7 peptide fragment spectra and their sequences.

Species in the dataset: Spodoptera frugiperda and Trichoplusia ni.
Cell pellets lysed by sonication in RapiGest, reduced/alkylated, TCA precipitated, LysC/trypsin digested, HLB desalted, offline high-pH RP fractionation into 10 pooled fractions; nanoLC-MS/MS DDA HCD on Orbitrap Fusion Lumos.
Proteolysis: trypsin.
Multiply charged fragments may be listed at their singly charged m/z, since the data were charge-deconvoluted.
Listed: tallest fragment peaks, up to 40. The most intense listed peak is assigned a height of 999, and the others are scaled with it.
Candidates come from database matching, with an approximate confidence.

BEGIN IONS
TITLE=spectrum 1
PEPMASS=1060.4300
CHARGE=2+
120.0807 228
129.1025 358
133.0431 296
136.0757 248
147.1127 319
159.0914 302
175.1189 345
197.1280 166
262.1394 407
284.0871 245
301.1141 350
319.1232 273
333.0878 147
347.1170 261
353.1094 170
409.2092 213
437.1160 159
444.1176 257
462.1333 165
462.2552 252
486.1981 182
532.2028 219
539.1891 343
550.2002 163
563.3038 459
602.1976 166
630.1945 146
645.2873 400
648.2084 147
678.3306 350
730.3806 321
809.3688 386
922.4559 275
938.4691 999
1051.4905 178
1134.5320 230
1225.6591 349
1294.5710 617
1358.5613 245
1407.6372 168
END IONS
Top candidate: EGDC(cam)WIC(cam)M(ox)ELMDTSLDK selected as M+1
Posterior probability: 99%
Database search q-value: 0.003
Neutral mass: 2118.845 Da (M+1 peak)
Stretches of unproven order: E1-C4, C7-M8, S14-L15
Peak identities:
mz,ion
1294.5710,y_11-CH4SO
563.3038,y_5
262.1394,y_2
809.3688,y_7
129.1025,y_1-H2O
678.3306,y_6
147.1127,y_1
159.0914,imm W
133.0431,imm C(cam)
922.4559,y_8
444.1176,b_4-H2O
462.2552,y_4
284.0871,b_3-H2O
1358.5613,y_11
1134.5320,y_10-CH4SO
1051.4905,y_9
1407.6372,y_12-CH4SO
462.1333,b_4
550.2002,internal-IC(cam)M(ox)E
437.1160,internal-C(cam)M(ox)E
333.0878,internal-GDC(cam)
648.2084,b_5
630.1945,b_5-H2O

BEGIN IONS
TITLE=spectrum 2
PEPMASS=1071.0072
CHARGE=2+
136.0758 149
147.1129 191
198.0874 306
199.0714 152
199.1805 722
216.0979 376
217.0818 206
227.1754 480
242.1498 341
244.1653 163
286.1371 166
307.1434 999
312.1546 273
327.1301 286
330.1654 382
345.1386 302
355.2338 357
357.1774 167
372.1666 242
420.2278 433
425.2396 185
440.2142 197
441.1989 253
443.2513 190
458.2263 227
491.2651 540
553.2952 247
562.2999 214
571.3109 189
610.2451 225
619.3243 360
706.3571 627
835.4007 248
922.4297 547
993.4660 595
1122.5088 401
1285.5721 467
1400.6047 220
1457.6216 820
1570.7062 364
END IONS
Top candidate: LLQSELGDYEASESGAALC(cam)K
Posterior probability: 99%
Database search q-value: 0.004
Neutral mass: 2140.000 Da
Stretches of unproven order: S4-E5
Peak identities:
mz,ion
307.1434,y_2
1457.6216,y_14
199.1805,a_2
706.3571,y_7
993.4660,y_10
922.4297,y_9
491.2651,y_4
227.1754,b_2
1285.5721,y_12
420.2278,y_3
1122.5088,y_11
330.1654,internal-SEL
216.0979,internal-QS
1570.7062,y_15
619.3243,y_6
355.2338,b_3
242.1498,internal-LQ
198.0874,internal-QS-H2O
345.1386,internal-QSE
327.1301,internal-QSE-H2O
312.1546,internal-SEL-H2O
835.4007,y_8
553.2952,b_5-H2O
458.2263,internal-LQSE
1400.6047,y_13
562.2999,y_5
217.0818,internal-SE
147.1129,y_1
571.3109,b_5
425.2396,b_4-NH3
286.1371,internal-LGD
199.0714,internal-SE-H2O
136.0758,imm Y

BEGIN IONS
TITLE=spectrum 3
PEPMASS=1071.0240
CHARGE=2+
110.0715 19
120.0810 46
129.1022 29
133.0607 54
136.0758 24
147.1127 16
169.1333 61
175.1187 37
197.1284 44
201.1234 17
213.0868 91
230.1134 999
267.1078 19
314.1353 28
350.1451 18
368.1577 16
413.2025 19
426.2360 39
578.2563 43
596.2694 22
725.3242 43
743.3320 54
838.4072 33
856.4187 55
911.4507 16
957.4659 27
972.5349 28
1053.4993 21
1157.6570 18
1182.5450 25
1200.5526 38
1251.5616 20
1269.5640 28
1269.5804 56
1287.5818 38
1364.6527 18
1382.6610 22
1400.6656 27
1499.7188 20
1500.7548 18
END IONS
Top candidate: EHTIDFLTNESIVSEPVPN
Posterior probability: 99%
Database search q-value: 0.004
Neutral mass: 2140.033 Da
Stretches of unproven order: E1-H2, I4-D5, N9-E10, V13-E15, P16-V17
Peak identities:
mz,ion
230.1134,y_2
213.0868,y_2-NH3
169.1333,internal-PV-CO
1269.5804,b_11-H2O
856.4187,b_7
743.3320,b_6
133.0607,y_1
120.0810,imm F
197.1284,internal-PV
578.2563,b_5-H2O
725.3242,b_6-H2O
426.2360,y_4
1200.5526,b_10
1287.5818,b_11
838.4072,b_7-H2O
314.1353,internal-SEP
957.4659,b_8
1400.6656,b_12
1182.5450,b_10-H2O
596.2694,b_5
1382.6610,b_12-H2O
1053.4993,b_9-H2O
267.1078,b_2
413.2025,internal-VSEP
110.0715,imm H
350.1451,b_3-H2O
201.1234,internal-SI
368.1577,b_3

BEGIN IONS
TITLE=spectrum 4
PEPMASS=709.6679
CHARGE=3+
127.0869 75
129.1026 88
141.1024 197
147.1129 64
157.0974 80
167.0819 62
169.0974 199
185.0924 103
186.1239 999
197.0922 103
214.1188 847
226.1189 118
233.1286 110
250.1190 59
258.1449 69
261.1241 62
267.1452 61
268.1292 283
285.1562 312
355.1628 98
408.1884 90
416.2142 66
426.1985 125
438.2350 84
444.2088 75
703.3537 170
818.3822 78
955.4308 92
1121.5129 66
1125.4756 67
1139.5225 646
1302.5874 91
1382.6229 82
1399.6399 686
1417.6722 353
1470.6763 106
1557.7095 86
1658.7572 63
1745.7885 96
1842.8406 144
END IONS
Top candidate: NVAPSTSAPYPSHDHQYQK
Posterior probability: 99%
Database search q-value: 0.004
Neutral mass: 2125.982 Da
Stretches of unproven order: N1-V2, P11-S12, H15-Q16, Y17-Q18
Peak identities:
mz,ion
186.1239,a_2
214.1188,b_2
1399.6399,y_11
1139.5225,y_9
285.1562,b_3
268.1292,b_3-NH3
169.0974,internal-AP
141.1024,internal-AP-CO
703.3537,y_5
1842.8406,y_16
233.1286,internal-PY-CO
1470.6763,y_12
185.0924,internal-PS
197.0922,b_2-NH3
1745.7885,y_15
955.4308,y_7
1302.5874,y_10
129.1026,y_1-H2O
1557.7095,y_13
438.2350,y_3
1382.6229,y_11-NH3
157.0974,internal-PS-CO
818.3822,y_6
444.2088,internal-PSTSA
258.1449,y_2-NH3
1121.5129,y_9-H2O
147.1129,y_1
1658.7572,y_14
261.1241,internal-PY
167.0819,internal-PS-H2O
267.1452,b_3-H2O

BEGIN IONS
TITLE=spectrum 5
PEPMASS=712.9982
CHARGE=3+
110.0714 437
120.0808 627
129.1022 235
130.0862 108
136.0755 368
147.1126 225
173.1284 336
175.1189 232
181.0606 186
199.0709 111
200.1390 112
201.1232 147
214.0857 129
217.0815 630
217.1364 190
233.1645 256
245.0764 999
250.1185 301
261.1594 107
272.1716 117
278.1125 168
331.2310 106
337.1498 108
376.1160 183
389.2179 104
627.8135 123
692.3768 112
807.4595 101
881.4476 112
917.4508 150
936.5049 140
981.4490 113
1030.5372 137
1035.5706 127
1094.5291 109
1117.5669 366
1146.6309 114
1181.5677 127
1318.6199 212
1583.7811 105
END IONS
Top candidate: DEMIESLHSIC(cam)ESLM(ox)VAR selected as M+1
Posterior probability: 90%
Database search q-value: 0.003
Neutral mass: 2135.973 Da (M+1 peak)
Stretches of unproven order: D1-E2, I4-L7, C11-E12, S13-A17
Peak identities:
mz,ion
245.0764,b_2
217.0815,a_2
110.0714,imm H
1117.5669,y_10-CH4SO
175.1189,y_1
1318.6199,y_11
376.1160,b_3
917.4508,y_8-CH4SO
1030.5372,y_9-CH4SO
1181.5677,y_10
981.4490,y_8
692.3768,y_6
1094.5291,y_9
1583.7811,y_14-CH4SO

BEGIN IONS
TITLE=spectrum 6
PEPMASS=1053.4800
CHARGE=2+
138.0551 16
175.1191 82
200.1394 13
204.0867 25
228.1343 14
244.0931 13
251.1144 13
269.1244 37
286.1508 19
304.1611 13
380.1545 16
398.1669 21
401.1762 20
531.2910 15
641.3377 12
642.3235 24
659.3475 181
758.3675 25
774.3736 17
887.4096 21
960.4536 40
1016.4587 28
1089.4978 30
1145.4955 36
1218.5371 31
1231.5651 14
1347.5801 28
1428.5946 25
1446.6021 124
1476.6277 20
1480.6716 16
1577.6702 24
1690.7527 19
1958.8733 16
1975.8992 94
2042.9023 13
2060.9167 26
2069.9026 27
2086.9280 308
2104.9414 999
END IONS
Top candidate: ERELTEEEEWDQLNER selected as M+1
Posterior probability: 99%
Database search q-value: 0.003
Neutral mass: 2104.945 Da (M+1 peak)
Stretches of unproven order: L13-N14
Peak identities:
mz,ion
2104.9414,prec
659.3475,y_5
1446.6021,b_11
1975.8992,y_15
175.1191,y_1
960.4536,y_7
269.1244,b_2-NH3
1145.4955,b_9
1218.5371,y_9
1089.4978,y_8
1347.5801,y_10
1016.4587,b_8
758.3675,b_6
1428.5946,b_11-H2O
1577.6702,y_12
642.3235,y_5-NH3
398.1669,b_3-NH3
887.4096,b_7
1476.6277,y_11
401.1762,y_3-NH3
286.1508,b_2
1690.7527,y_13
774.3736,y_6
1958.8733,y_15-NH3
531.2910,y_4
304.1611,y_2
641.3377,y_5-H2O

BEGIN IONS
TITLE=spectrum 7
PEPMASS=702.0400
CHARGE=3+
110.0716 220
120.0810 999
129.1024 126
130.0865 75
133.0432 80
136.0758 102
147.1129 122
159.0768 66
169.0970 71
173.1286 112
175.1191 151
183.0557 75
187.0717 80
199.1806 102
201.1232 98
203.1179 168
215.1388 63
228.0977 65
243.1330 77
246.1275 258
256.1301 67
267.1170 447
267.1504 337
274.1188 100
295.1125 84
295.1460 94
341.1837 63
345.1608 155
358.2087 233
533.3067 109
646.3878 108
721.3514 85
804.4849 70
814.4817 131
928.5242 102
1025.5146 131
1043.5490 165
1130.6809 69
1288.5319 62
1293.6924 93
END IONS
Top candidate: FFSSVLQHIDNPALSTAVR selected as M+2
Posterior probability: 90%
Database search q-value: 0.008
Neutral mass: 2103.098 Da (M+2 peak)
Stretches of unproven order: S3-Q7, H8-I9, P12-A13, S15-V18
Peak identities:
mz,ion
120.0810,imm F
110.0716,imm H
1043.5490,y_10
175.1191,y_1
814.4817,y_8
173.1286,internal-LS-CO
533.3067,y_5
646.3878,y_6
928.5242,y_9
201.1232,internal-LS
295.1460,b_2
1293.6924,y_12
169.0970,internal-PA